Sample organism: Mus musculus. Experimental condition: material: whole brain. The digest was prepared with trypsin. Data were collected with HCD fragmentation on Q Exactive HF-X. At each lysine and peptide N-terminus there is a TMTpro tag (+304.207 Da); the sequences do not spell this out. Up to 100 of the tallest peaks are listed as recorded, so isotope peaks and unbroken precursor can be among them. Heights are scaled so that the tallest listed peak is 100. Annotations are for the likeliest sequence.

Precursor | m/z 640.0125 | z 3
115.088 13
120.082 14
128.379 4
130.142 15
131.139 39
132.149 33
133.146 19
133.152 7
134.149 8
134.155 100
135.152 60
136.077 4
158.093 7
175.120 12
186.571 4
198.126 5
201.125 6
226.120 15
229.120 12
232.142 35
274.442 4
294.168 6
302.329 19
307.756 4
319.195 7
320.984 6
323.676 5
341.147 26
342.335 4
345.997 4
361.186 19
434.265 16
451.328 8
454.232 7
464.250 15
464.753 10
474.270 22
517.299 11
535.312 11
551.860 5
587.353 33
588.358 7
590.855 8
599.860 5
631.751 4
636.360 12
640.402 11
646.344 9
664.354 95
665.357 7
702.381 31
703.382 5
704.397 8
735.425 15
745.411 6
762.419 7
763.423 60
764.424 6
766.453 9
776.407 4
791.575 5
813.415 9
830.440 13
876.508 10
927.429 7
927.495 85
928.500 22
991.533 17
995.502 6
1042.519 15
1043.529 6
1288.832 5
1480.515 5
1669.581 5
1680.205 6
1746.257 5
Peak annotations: 130.142 [reporter], 131.139 [reporter], 132.149 [reporter], 133.146 [reporter], 133.152 [reporter], 134.149 [reporter], 134.155 [reporter], 135.152 [reporter], 158.093 [y1-17], 175.120 [y1], 198.126 [PQ-28 internal], 201.125 [EV-28 internal], 226.120 [PQ internal], 229.120 [EV internal], 232.142 [y2], 341.147 [DPQ internal], 361.186 [y3], 434.265 [b1], 454.232 [IDPQ internal], 464.250 [y8(2+)], 464.753 [y8(2+) isotope], 474.270 [y4], 517.299 [b2-18], 535.312 [b2], 587.353 [y5], 588.358 [y5 isotope], 636.360 [a3], 646.344 [b3-18], 664.354 [b3], 665.357 [b3 isotope], 702.381 [y6], 703.382 [y6 isotope], 735.425 [a4], 745.411 [b4-18], 763.423 [b4], 764.424 [b4 isotope], 813.415 [y7-17], 830.440 [y7], 876.508 [b5], 927.495 [y8], 928.500 [y8 isotope], 991.533 [b6], 1042.519 [y9], 1043.529 [y9 isotope]
Putative IDs:
- ETEVIDPQDLLEGR 0.99
Molecular formula: C76[13C]7H137N19[15N]2O30
Monoisotopic mass: 1917.0016 Da
Mass error: +7.3 ppm
Share of listed intensity explained: 82%
Bonds covered: 13 of 13
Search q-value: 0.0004
Source protein: Syndecan-4 (Sdc4, O35988)
Residues: 28-41
Neutral mass: 1917.016 Da